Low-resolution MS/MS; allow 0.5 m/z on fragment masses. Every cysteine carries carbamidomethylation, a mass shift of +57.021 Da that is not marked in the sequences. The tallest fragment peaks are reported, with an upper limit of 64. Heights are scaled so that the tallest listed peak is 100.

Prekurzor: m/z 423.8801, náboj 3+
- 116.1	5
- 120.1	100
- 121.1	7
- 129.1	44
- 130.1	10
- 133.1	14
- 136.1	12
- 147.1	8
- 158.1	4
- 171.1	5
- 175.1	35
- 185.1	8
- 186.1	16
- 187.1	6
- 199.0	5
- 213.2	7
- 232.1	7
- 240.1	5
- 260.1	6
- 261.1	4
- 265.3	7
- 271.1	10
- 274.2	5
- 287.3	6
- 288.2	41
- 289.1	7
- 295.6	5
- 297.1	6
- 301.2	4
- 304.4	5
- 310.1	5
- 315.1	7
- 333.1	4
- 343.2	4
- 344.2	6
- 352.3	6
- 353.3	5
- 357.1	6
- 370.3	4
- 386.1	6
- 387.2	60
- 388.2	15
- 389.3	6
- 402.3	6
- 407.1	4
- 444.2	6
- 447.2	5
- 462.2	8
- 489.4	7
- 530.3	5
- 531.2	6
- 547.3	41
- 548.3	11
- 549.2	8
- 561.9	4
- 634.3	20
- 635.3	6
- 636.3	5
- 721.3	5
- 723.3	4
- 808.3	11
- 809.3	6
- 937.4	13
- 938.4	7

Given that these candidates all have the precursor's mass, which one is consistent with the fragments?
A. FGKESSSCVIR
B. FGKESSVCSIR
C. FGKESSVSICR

Answer: A

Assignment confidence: 0.99
Fragment matches:
m/z 120.1: immonium F
m/z 175.1: y1+
m/z 271.1: y2-NH3+
m/z 288.2: y2+
m/z 315.1: b3-H2O+
m/z 333.1: b3+
m/z 387.2: y3+
m/z 388.2: y3+ isotope
m/z 444.2: b4-H2O+
m/z 462.2: b4+
m/z 530.3: y4-NH3+
m/z 531.2: b5-H2O+
m/z 547.3: y4+
m/z 634.3: y5+
m/z 635.3: y5+ isotope
m/z 721.3: y6+
m/z 723.3: b7+
m/z 808.3: y7+
m/z 809.3: y7+ isotope
m/z 937.4: y8+
m/z 938.4: y8+ isotope